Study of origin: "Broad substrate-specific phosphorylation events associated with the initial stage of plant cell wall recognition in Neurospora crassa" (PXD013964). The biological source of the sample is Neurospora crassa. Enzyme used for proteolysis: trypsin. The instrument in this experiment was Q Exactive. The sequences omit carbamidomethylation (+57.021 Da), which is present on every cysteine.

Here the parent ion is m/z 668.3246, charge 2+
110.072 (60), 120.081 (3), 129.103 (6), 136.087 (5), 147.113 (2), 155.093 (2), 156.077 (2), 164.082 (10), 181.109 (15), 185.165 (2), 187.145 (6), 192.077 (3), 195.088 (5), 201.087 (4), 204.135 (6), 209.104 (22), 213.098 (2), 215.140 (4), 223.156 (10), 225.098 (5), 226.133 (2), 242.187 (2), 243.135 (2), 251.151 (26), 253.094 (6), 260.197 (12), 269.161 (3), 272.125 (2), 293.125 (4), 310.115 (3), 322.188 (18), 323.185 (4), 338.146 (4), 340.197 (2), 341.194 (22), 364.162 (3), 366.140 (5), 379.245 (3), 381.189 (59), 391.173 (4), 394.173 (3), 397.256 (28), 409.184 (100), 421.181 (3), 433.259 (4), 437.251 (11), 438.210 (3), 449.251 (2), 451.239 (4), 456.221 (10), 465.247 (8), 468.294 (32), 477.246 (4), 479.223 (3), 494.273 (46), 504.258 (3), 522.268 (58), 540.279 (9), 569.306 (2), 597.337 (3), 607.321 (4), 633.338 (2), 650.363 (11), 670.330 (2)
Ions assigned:
- 129.103: y1-H2O
- 147.113: y1
- 187.145: a2
- 204.135: y2
- 215.140: b2
Peptide call: TIMEADLDKDGK, 0.90
Modifications: none
Theoretical neutral mass: 1334.6388 Da
Bond coverage: 3 of 11
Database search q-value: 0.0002
Observed mass: 1334.635 Da
Stretches of unproven order: T1-I2, M3-D10